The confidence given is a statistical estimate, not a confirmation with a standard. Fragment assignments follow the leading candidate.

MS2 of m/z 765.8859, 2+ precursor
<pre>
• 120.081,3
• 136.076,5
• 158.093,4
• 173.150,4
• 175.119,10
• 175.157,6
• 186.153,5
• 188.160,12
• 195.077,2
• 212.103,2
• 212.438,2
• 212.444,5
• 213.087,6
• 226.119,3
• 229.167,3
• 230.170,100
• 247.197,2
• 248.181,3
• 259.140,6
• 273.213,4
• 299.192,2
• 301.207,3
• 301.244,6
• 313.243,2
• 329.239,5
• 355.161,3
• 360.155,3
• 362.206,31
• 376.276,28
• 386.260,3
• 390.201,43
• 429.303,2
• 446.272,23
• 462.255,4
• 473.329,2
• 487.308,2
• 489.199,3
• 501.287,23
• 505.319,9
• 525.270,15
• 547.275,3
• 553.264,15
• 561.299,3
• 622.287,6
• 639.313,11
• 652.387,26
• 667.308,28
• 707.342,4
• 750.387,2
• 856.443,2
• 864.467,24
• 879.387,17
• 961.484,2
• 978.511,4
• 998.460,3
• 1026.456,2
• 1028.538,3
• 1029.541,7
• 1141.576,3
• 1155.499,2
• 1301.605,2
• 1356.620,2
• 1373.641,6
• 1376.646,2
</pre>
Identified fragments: 376.276: y1; 505.319: y2; 652.387: y3; 864.467: y5; 978.511: y6; 1141.576: y7; 390.201: b1; 553.264: b2; 667.308: b3; 879.387: b5; 1026.456: b6; 1155.499: b7; 487.308: y2-H2O; 750.387: y4-NH3; 961.484: y6-NH3; 362.206: a1; 525.270: a2; 639.313: a3; 998.460: a6; 212.103: int. NP; 213.087: int. PD; 360.155: int. PDF; 489.199: int. PDFE; 120.081: imm(F); 136.076: imm(Y); 230.170: tag ion
Peptide call: [+229.1629]-C[+57.0215]YNPDFEK[+229.1629], confident
Modifications: a TMT 6/10/11-plex tag on the N-terminus, carbamidomethylation on C1 and a TMT 6/10/11-plex tag on K8; Precursor mass error: -1.2 ppm; Cleavages seen: 6 of 7; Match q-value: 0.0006; Residues the ladder does not order: P4-D5

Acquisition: The material is from Mus musculus. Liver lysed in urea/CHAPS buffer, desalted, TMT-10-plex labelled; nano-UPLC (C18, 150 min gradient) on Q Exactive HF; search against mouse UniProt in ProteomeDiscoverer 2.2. Sample details: material: liver. Cleaved with trypsin. The data come from Q Exactive HF.